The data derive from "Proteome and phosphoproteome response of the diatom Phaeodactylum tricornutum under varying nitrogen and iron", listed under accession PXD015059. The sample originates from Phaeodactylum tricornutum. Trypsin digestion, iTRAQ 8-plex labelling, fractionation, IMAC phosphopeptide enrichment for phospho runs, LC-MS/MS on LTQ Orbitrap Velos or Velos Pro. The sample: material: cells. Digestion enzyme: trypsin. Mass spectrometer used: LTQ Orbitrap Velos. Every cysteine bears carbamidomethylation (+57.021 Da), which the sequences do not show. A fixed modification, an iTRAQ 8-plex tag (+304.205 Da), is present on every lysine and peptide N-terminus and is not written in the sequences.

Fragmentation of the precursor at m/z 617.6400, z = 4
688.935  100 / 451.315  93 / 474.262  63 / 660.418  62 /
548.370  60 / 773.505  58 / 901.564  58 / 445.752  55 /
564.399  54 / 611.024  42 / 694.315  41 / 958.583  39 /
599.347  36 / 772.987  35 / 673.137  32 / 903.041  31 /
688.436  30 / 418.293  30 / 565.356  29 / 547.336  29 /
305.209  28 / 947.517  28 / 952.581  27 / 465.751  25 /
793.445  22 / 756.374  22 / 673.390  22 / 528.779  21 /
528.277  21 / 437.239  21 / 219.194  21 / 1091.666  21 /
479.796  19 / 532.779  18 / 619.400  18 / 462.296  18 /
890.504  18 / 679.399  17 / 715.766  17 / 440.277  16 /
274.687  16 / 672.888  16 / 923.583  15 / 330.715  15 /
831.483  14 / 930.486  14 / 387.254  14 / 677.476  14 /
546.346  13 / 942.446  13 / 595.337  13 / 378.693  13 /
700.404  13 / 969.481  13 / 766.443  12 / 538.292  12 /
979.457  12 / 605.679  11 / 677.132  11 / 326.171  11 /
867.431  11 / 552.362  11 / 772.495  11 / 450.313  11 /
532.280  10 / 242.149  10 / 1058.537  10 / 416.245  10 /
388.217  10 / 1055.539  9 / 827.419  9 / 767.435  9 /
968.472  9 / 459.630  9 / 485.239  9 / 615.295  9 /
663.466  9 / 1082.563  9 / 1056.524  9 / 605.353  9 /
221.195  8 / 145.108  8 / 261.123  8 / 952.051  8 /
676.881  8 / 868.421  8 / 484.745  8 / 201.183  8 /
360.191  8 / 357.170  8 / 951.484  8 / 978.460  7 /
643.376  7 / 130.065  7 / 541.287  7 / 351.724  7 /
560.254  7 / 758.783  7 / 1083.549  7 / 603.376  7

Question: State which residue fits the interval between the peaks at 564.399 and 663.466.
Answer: Difference 99.067, in line with valine (V) (residue mass 99.068).

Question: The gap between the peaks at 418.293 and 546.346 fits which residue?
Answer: A gap of 128.053 fits glutamine (Q), residue mass 128.059.

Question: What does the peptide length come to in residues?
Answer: Residue count: 14.

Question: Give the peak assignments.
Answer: {"451.315": "y1", "564.399": "y2", "663.466": "y3", "923.583": "y5", "462.296": "y5++", "1091.666": "y7", "418.293": "b1", "546.346": "b2", "603.376": "b3", "831.483": "b5", "688.935": "b7++", "772.987": "b9++", "903.041": "b11++", "952.581": "b12++", "360.191": "int PYV", "528.277": "int PAPYV", "305.209": "tag ion"}

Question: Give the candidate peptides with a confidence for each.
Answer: LQGVELKPAPYVLK
Estimated confidence: 99%
Also possible: n/a

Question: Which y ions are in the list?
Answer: y1, y2, y3, y5 and y7.

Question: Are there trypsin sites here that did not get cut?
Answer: None present.

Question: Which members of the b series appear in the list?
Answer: b1, b2, b3, b5, b7, b9, b11 and b12.